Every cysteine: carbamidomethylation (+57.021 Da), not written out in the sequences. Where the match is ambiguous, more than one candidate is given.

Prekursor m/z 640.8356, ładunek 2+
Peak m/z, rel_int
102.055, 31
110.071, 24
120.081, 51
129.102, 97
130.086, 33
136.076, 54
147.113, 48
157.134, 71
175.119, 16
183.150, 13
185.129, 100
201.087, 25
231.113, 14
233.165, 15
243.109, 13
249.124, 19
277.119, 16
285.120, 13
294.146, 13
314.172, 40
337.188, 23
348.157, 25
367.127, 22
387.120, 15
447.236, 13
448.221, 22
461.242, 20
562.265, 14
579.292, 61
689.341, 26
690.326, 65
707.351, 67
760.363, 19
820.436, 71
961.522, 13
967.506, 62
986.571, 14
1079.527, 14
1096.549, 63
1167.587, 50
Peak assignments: no ion series assigned
Peptide call: no reliable match
Precursor neutral mass: 1279.657 Da

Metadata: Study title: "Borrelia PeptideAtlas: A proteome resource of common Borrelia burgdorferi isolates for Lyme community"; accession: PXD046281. Source organism: Borreliella burgdorferi. Sample details: run type: fraction series; strain: B31-5A4; extract: total proteome, high pH reversed-phase fractionation; fraction: fraction 8.